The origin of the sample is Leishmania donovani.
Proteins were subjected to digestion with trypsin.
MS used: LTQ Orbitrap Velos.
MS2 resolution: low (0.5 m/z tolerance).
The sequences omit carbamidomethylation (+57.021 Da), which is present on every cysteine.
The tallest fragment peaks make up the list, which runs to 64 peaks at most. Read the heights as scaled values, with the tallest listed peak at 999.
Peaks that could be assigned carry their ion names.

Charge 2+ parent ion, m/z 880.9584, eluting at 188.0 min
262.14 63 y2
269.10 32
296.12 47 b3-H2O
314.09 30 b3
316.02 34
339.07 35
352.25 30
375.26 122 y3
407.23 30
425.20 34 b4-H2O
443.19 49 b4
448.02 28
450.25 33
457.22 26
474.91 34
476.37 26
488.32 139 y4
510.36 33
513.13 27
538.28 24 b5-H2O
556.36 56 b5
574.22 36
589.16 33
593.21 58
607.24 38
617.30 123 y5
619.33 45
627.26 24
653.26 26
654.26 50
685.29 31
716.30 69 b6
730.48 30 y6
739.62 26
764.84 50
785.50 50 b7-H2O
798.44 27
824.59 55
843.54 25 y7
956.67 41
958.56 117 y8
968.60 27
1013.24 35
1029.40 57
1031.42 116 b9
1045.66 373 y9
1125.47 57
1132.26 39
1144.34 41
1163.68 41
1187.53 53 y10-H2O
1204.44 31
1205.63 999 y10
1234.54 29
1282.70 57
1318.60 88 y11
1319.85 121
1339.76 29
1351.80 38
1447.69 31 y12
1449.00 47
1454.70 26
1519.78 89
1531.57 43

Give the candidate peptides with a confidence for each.
ELAEICSDILELLDK
Posterior probability: 99%

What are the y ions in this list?
y2, y3, y4, y5, y6, y7, y8, y9, y10, y11 and y12.